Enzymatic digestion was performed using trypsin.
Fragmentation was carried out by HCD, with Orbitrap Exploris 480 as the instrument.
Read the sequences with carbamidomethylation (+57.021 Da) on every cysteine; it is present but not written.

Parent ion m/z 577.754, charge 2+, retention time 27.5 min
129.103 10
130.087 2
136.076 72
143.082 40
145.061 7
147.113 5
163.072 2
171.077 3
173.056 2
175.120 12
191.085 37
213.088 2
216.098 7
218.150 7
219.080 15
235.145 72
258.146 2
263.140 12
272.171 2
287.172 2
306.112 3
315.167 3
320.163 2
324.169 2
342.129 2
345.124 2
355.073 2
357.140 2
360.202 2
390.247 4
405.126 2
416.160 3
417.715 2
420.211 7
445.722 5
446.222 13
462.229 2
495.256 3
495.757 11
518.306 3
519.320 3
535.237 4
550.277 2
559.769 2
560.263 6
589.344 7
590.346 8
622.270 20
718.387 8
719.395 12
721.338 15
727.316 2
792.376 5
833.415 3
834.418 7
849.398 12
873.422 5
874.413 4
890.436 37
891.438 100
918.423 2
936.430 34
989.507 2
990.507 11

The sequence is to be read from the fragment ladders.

Converting the precursor at m/z 577.754 (2+) to neutral mass gives 1153.493 Da.

y ions read from the C-terminal end; the starting point is water plus a proton (19.018):
y1 147.113: +128.095 = K
y2 218.150: +71.037 = A
y4 420.211: +202.061 = perhaps A + M, or D + S (order unknown)
y5 535.237: +115.026 = D
y6 622.270: +87.033 = S
y7 721.338: +99.068 = V
y8 792.376: +71.038 = A
y9 849.398: +57.022 = G
y10 936.430: +87.032 = S
Going from the last y ion to the whole peptide (MH+): 218.07 = perhaps A + M(+15.99), or M + S (order unknown)

Stepping through the b ions from the N-terminus, beginning from a proton (1.007):
b2 219.080: +218.073 = perhaps A + M(+15.99), or M + S (order unknown)
b3 306.112: +87.032 = S

The steps fix [gap 218.073]SGAVSD[gap 202.061]AK, where a mass stands for residues that they leave open.

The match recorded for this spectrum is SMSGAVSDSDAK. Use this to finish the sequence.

218.073 = SM (calculated 218.073)
202.061 = SD (calculated 202.059)
Its calculated mass is 1153.492 Da, and the precursor gives 1153.493.

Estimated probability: 99%
Peak assignments: 129.10 y1-H2O+ | 130.09 y1-NH3+ | 147.11 y1+ | 191.09 a2+ | 216.10 int(SGA) | 218.15 y2+ | 219.08 b2+ | 258.15 int(AVS) | 306.11 b3+ | 315.17 y3-H2O+ | 345.12 b4-H2O+ | 405.13 int(SDSD) | 416.16 b5-H2O+ | 420.21 y4+ | 535.24 y5+ | 622.27 y6+ | 721.34 y7+ | 792.38 y8+ | 849.40 y9+ | 918.42 y10-H2O+ | 936.43 y10+